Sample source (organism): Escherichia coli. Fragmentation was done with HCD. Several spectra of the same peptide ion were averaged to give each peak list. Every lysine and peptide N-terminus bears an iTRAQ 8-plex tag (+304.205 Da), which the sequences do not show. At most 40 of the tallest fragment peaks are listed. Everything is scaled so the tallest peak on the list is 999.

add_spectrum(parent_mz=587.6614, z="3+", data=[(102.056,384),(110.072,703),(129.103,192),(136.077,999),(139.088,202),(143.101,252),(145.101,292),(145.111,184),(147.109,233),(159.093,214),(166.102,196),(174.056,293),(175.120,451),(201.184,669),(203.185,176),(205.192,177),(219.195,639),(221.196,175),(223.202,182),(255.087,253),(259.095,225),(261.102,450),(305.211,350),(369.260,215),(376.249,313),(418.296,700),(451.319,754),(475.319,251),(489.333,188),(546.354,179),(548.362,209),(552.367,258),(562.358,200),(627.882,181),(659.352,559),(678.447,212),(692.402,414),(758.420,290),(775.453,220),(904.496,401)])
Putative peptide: ILEDEVVGVEAQR
Posterior probability: 99%
Modifications: only the fixed ones | Calculated mass: 1759.9623 Da | Explained intensity: 25% | Bonds covered: 6 of 12 | Source protein: Methionine synthase (metH, P13009) | Location: 963-975 | Taxon: Escherichia coli | Residues whose order the peaks leave open: L2-D4, G8-Q12
Fragment ions:
418.296	b1
659.352	y6
175.120	y1
904.496	b5
102.056	imm. E
305.211	whole tag
758.420	y7
775.453	b4